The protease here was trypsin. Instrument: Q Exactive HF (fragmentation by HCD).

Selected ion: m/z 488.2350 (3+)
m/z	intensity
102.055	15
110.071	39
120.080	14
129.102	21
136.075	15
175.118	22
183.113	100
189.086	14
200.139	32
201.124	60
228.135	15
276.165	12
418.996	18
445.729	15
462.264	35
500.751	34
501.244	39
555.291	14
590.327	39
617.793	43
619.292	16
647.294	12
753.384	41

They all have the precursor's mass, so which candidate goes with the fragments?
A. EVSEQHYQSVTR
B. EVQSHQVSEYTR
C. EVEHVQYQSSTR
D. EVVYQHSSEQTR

Answer: A

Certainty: firm, 99%
Assigned peaks:
- y1+, 175.118
- y2+, 276.165
- y4+, 462.264
- y5+, 590.327
- y6+, 753.384
- y7++, 445.729
- y10++, 617.793
- y8-H2O++, 500.751
- y8-NH3++, 501.244
- a1+, 102.055
- a2+, 201.124
- H immonium, 110.071
- Y immonium, 136.075